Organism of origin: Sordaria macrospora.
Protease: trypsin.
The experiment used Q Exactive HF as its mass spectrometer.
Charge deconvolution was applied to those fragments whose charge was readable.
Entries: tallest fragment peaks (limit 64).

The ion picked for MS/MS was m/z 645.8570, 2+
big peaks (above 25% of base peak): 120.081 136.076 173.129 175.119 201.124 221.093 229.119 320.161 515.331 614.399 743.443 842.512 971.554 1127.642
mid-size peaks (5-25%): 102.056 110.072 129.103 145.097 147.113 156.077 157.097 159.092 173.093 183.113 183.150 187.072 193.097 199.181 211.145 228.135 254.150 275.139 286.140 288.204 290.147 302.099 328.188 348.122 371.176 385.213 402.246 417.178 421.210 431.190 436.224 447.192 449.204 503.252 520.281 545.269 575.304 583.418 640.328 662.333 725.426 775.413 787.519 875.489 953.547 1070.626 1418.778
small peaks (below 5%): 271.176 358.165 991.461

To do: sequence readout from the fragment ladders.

Precursor at m/z 645.8570 and 2+, hence neutral mass 1289.699 Da.

Reading the y ions from the C-terminus, with water plus a proton (19.018) as the start:
y1 175.119: +156.101 = R
y2 288.204: +113.085 = L/I
y3 402.246: +114.042 = N
y4 515.331: +113.085 = L/I
y5 614.399: +99.068 = V
y6 743.443: +129.044 = E
y7 842.512: +99.069 = V
y8 971.554: +129.042 = E
y9 1070.626: +99.072 = V
y10 1127.642: +57.016 = G
Gap from the last y ion to MH+: 163.06 = Y

The b-ion series, read from the N-terminus, with a start of 1.007 (one proton):
b2 221.093: +220.086 = perhaps G + Y (order unknown)
b3 320.161: +99.068 = V
b4 449.204: +129.043 = E

The matching peptide is YGVEVEVLNLR; 1289.698 Da is its calculated mass. Note that the steps do not separate L from I.

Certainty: 99%
Marked peaks:
y1: 175.12
y2: 288.20
y3: 402.25
y4: 515.33
y5: 614.40
y6: 743.44
y7: 842.51
y8: 971.55
y9: 1070.63
y10: 1127.64
b2: 221.09
b3: 320.16
b4: 449.20
y2-NH3: 271.18
y6-H2O: 725.43
y8-H2O: 953.55
b4-H2O: 431.19
a2: 193.10
a4: 421.21
int(GV-CO): 129.10
int(GV): 157.10
int(VE-CO): 201.12
int(LN): 228.14
int(VE): 229.12
int(GVE): 286.14
int(VEV): 328.19
imm E: 102.06
imm Y: 136.08